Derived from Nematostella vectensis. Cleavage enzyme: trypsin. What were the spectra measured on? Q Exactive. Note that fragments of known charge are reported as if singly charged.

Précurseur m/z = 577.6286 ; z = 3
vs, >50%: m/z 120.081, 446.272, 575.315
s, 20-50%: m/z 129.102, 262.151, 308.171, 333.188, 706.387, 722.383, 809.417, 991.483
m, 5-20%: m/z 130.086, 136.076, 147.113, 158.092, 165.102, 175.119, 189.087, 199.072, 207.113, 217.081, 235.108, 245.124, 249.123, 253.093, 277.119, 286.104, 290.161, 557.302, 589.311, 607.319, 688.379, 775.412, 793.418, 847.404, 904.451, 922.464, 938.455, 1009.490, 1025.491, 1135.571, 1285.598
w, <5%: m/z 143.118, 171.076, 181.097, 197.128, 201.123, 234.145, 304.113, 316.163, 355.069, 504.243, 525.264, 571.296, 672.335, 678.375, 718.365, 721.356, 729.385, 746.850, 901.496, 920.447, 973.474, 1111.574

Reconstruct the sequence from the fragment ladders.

The neutral mass of the precursor (m/z 577.6286, 3+) is 1729.864 Da.

y-ion series, C-terminus onward, starting at 19.018 (water plus a proton):
y1 175.119: +156.101 = R
y2 262.151: +87.032 = S
y3 333.188: +71.037 = A
y4 446.272: +113.084 = L/I
y5 575.315: +129.043 = E
y6 722.383: +147.068 = F
y7 809.417: +87.034 = S
y8 938.455: +129.038 = E
y9 1025.491: +87.036 = S
The whole peptide (MH+) lies 705.38 above the last y ion, matching an unread stretch

The b-ion series, read from the N-terminus, with a start of 1.007 (one proton):
b? 308.171: +307.164 = an unread stretch
b? 607.319: +299.148 = maybe L/I + W; order not shown
b? 706.387: +99.068 = V
b? 793.418: +87.031 = S
b? 922.464: +129.046 = E
b? 1009.490: +87.026 = S
b? 1285.598: +276.108 = maybe E + F; order not shown

Combined: [gap 307.164][gap 299.148]VSESFELASR. These steps give only the mass of each gap. Any L could be I.

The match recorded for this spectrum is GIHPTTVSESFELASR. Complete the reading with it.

GIH weighs 307.164, for the gap of 307.164.
PTT weighs 299.148, for the gap of 299.148.
Peptide mass: 1729.864 Da (calculated).

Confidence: 99%
Identified fragments:
* 175.119 = y1
* 262.151 = y2
* 333.188 = y3
* 446.272 = y4
* 575.315 = y5
* 722.383 = y6
* 809.417 = y7
* 938.455 = y8
* 1025.491 = y9
* 308.171 = b3
* 607.319 = b6
* 706.387 = b7
* 793.418 = b8
* 922.464 = b9
* 1009.490 = b10
* 1285.598 = b12
* 158.092 = y1-NH3
* 245.124 = y2-NH3
* 316.163 = y3-NH3
* 557.302 = y5-H2O
* 920.447 = y8-H2O
* 504.243 = y9-H2O++
* 290.161 = b3-H2O
* 589.311 = b6-H2O
* 688.379 = b7-H2O
* 775.412 = b8-H2O
* 904.451 = b9-H2O
* 991.483 = b10-H2O
* 143.118 = a2
* 189.087 = internal-SE-CO
* 199.072 = internal-SE-H2O
* 201.123 = internal-TV
* 207.113 = internal-SF-CO
* 217.081 = internal-SE
* 235.108 = internal-SF
* 249.123 = internal-FE-CO
* 277.119 = internal-FE
* 286.104 = internal-SES-H2O
* 304.113 = internal-SES
* 120.081 = imm(F)